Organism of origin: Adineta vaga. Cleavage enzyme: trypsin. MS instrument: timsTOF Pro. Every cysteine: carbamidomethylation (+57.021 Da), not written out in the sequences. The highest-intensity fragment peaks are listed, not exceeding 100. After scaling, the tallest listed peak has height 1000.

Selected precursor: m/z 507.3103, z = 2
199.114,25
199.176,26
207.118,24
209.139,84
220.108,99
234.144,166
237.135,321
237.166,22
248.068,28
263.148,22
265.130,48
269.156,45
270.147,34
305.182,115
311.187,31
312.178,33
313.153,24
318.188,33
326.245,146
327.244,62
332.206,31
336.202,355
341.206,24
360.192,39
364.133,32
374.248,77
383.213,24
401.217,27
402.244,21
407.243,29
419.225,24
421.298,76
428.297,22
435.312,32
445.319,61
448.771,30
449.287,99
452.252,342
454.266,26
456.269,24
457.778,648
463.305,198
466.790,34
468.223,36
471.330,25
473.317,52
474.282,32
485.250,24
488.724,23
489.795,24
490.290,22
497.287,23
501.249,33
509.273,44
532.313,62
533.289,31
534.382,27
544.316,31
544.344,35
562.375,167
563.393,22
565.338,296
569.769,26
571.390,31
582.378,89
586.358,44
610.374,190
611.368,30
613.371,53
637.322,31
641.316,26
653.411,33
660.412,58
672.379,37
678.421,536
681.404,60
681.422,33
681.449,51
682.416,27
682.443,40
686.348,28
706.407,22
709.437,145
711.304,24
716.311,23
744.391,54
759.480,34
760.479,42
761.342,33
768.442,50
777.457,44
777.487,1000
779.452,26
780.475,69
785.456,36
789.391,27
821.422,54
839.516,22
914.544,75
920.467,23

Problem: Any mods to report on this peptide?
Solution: No, none.

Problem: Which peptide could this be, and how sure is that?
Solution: VHVLLFASK (very high)

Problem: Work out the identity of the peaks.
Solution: 777.487 (y7); 457.778 (y8++); 678.421 (y6); 336.202 (b3); 452.252 (y4); 237.135 (b2); 565.338 (y5); 463.305 (internal HVLL); 562.375 (b5); 234.144 (y2); 326.245 (internal VLL); 709.437 (b6); 305.182 (y3); 449.287 (b4); 209.139 (a2); 914.544 (y8); 780.475 (b7); 660.412 (y6-H2O); 681.449 (a6); 759.480 (y7-H2O); 318.188 (b3-H2O); 448.771 (y8-H2O++)

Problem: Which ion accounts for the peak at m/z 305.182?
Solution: Identity of m/z 305.182: y3 - the last 3 residues (ASK), charge 1+.

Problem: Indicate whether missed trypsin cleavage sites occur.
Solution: None present.

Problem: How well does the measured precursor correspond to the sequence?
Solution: The calculated m/z comes out at 507.3108, for an error of -0.9 ppm.

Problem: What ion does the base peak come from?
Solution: The ion observed at m/z 777.487 is y7. It represents the last 7 residues (VLLFASK), charge 1+.